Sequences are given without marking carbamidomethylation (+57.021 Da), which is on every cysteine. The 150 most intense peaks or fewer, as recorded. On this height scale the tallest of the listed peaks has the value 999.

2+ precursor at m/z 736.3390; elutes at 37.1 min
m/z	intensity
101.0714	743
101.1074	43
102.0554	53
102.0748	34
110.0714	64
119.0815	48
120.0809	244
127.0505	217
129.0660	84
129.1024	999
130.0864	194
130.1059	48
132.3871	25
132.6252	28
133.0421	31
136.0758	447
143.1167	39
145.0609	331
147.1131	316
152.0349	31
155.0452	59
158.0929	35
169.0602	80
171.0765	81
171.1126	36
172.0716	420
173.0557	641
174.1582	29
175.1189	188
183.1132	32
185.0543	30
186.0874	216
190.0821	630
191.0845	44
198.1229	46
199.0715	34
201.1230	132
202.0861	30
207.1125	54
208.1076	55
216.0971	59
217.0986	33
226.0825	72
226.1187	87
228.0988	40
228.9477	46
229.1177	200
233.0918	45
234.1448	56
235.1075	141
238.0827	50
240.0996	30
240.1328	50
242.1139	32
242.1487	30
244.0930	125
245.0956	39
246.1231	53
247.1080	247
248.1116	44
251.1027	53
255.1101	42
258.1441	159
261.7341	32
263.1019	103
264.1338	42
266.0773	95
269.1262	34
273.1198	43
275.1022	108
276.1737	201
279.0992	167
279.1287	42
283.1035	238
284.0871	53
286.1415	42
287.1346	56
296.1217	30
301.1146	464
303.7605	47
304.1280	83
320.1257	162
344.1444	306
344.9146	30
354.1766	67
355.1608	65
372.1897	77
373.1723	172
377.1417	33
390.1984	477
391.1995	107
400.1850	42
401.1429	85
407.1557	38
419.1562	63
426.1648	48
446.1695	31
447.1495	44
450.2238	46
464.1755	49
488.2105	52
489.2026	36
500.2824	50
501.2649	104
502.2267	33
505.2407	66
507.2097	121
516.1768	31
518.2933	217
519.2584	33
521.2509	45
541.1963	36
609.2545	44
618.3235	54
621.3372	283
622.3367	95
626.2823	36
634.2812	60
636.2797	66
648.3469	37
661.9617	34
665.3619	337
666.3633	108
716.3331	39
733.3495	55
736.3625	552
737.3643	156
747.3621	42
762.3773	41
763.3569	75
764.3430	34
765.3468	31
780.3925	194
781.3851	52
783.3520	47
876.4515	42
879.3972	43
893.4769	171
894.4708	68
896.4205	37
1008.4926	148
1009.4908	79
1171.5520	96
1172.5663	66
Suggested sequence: DGQYDLDFKNEK
Confidence: confident, 99%
Modified residues: none; Intensity explained: 50%; Cleavages seen: 9 of 11; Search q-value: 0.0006; Precursor neutral mass: 1470.663 Da; Stretches of unproven order: D1-G2, N10-E11
Peak assignments:
147.11: y1
390.20: y3
518.29: y4
665.36: y5
780.39: y6
893.48: y7
1008.49: y8
1171.55: y9
173.06: b2
301.11: b3
464.18: b4
129.10: y1-18
130.09: y1-17
258.14: y2-18
372.19: y3-18
373.17: y3-17
500.28: y4-18
501.26: y4-17
762.38: y6-18
763.36: y6-17
876.45: y7-17
155.05: b2-18
283.10: b3-18
284.09: b3-17
446.17: b4-18
447.15: b4-17
145.06: a2
273.12: a3
344.14: internal DLD
391.20: internal DFK
407.16: internal QYD
505.24: internal DFKN
507.21: internal YDLD
519.26: internal FKNE
101.07: immonium Q
101.11: immonium K
102.06: immonium E
120.08: immonium F
136.08: immonium Y
102.07: immonium Q isotope
130.11: y1-18 isotope
666.36: y5 isotope
1009.49: y8 isotope

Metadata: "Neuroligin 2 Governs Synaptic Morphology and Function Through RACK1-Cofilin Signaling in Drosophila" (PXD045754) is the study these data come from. The analysed material came from Drosophila melanogaster. The protease used was trypsin. The fragmentation method was HCD, and the measurements were made on Q Exactive.